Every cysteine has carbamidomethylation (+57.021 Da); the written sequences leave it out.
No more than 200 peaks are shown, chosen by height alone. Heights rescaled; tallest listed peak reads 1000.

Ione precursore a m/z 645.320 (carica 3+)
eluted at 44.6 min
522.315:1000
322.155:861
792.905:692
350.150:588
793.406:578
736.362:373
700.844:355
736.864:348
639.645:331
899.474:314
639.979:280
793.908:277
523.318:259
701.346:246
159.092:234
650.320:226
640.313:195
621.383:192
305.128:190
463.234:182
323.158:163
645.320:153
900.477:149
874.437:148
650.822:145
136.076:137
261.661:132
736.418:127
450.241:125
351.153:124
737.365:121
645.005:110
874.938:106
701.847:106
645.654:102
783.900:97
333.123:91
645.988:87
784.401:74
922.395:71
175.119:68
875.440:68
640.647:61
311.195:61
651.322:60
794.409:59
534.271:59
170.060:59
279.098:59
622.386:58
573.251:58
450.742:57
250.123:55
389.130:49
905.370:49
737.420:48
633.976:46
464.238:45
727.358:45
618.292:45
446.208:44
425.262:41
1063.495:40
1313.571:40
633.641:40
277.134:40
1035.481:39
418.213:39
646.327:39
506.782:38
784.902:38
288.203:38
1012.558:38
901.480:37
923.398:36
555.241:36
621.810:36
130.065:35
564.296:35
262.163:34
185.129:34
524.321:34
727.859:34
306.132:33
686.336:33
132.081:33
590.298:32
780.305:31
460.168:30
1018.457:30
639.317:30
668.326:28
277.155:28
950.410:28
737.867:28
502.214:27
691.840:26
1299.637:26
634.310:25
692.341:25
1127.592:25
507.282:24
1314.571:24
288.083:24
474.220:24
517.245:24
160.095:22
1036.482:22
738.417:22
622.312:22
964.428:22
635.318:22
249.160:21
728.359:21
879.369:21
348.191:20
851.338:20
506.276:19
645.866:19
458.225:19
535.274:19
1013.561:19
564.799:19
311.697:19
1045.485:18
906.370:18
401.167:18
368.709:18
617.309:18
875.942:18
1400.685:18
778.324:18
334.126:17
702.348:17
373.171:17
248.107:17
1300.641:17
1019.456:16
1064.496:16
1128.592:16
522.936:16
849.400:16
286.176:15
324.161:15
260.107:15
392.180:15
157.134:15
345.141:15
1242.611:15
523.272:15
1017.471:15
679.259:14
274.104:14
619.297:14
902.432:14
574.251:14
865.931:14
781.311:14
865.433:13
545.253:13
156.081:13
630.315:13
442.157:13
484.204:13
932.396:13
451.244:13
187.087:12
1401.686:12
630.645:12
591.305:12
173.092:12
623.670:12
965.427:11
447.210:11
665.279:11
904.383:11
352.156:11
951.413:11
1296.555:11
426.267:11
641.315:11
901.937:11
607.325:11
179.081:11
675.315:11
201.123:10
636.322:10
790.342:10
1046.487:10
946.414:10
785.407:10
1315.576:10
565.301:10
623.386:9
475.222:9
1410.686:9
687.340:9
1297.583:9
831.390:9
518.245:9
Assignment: WYLATGDDIYDVPHIR [0.99]
Mods: none | Chemical formula: C90H128N22O26 | Monoisotopic mass: 1932.9370 Da | Matched intensity: 84%
Assigned peaks:
y1: 175.119
y2: 288.203
y3: 425.262
y4: 522.315
y4++: 261.661
y5: 621.383
y5++: 311.195
y6++: 368.709
y7: 899.474
y7++: 450.241
y8: 1012.558
y8++: 506.782
y9: 1127.592
y9++: 564.296
y10: 1242.611
y10++: 621.810
y11: 1299.637
y11++: 650.320
y12: 1400.685
y12++: 700.844
y13++: 736.362
y14++: 792.905
y15++: 874.437
b2: 350.150
b3: 463.234
b4: 534.271
b8: 922.395
b9: 1035.481
b11: 1313.571
y12-H2O++: 691.840
y13-H2O++: 727.358
y14-H2O++: 783.900
y15-H2O++: 865.433
b5-H2O: 617.309
b8-H2O: 904.383
b9-H2O: 1017.471
a2: 322.155
a4: 506.276
parent-H2O+++: 639.317
parent-NH3+++: 639.645
parent+++: 645.320
int. LA-CO: 157.134
int. AT: 173.092
int. LA: 185.129
int. YL-CO: 249.160
int. TGD: 274.104
int. YL: 277.155
int. YD: 279.098
int. LAT: 286.176
int. GDD: 288.083
int. ATGD: 345.141
int. YLA: 348.191
int. TGDD: 389.130
int. DIY: 392.180
int. GDDI: 401.167
int. YDVP: 475.222
Imm-Y: 136.076
Imm-W: 159.092
Imm-W isotope: 160.095
y4++ isotope: 262.163
y5++ isotope: 311.697
a2 isotope: 323.158
a2 2nd isotope: 324.161
b2 isotope: 351.153
b2 2nd isotope: 352.156
y3 isotope: 426.267
y7++ isotope: 450.742
y7++ 2nd isotope: 451.244
b3 isotope: 464.238
y8++ isotope: 507.282
y4 isotope: 523.318
y4 2nd isotope: 524.321
b4 isotope: 535.274
y9++ isotope: 564.799
y9++ 2nd isotope: 565.301
y10++ isotope: 622.312
y5 isotope: 622.386
y5 2nd isotope: 623.386
parent-NH3+++ isotope: 639.979
parent-NH3+++ 2nd isotope: 640.313
parent-NH3+++ 3rd isotope: 640.647
parent+++ isotope: 645.654
parent+++ 2nd isotope: 645.988
parent+++ 3rd isotope: 646.327
y11++ isotope: 650.822
y11++ 2nd isotope: 651.322
y12-H2O++ isotope: 692.341
y12++ isotope: 701.346
y12++ 2nd isotope: 701.847
y12++ 3rd isotope: 702.348
y13-H2O++ isotope: 727.859
y13-H2O++ 2nd isotope: 728.359
y13++ isotope: 736.864
y13++ 2nd isotope: 737.365
y13++ 3rd isotope: 737.867
y14-H2O++ isotope: 784.401
y14-H2O++ 2nd isotope: 784.902
y14-H2O++ 3rd isotope: 785.407
y14++ isotope: 793.406
y14++ 2nd isotope: 793.908
y14++ 3rd isotope: 794.409
y15-H2O++ isotope: 865.931
y15++ isotope: 874.938
y15++ 2nd isotope: 875.440
y15++ 3rd isotope: 875.942
y7 isotope: 900.477
y7 2nd isotope: 901.480
b8 isotope: 923.398
y8 isotope: 1013.561
b9 isotope: 1036.482
y9 isotope: 1128.592
y11 isotope: 1300.641
b11 isotope: 1314.571
b11 2nd isotope: 1315.576
y12 isotope: 1401.686

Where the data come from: Frag. method: HCD. These are synthetic peptides, not a digest.